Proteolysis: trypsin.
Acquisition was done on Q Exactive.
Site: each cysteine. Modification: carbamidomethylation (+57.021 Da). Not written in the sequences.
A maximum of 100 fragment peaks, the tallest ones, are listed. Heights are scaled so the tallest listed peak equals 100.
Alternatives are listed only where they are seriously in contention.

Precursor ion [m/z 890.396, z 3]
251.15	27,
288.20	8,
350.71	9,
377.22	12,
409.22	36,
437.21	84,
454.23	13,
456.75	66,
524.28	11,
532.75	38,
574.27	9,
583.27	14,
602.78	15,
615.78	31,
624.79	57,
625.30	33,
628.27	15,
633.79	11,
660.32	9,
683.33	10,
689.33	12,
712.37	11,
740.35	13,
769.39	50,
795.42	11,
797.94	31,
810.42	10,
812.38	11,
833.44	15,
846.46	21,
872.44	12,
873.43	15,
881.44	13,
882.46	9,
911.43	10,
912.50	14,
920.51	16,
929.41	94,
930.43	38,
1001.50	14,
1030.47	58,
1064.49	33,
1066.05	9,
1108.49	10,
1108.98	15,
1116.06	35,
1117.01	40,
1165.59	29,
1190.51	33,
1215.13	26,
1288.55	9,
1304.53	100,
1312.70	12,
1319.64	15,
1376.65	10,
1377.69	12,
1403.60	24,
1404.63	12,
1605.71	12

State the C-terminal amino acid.
Residue: arginine (R).

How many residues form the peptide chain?
It has 23 residues.

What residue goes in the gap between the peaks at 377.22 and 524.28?
The residue mass of phenylalanine (F) is 147.07, which matches the gap of 147.06.

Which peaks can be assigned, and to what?
y3 +TTR: 377.22
y4 +F: 524.28
y6 +ST: 712.37
y7 +G: 769.39
y8 +C: 929.41
y9 +T: 1030.47
y10 +C: 1190.51
y11 +N: 1304.53
y12 +V: 1403.60
y14 +TT: 1605.71
y19^2: 1117.01
b4: 437.21
b9: 1064.49
b9^2: 532.75
b10^2 +T: 583.27
b11^2 +T: 633.79
b12^2 +V: 683.33
b13^2 +N: 740.35
y19-NH3^2: 1108.49
b10-H2O^2: 574.27
b11-H2O^2: 624.79
a4: 409.22
internal IH: 251.15
internal PTYHE: 628.27

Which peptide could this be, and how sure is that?
ADIHPTYHETTVNCTCGSTFTTR [firm]

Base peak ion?
m/z 1304.53 corresponds to y11, i.e. the last 11 residues (NCTCGSTFTTR), charge 1+.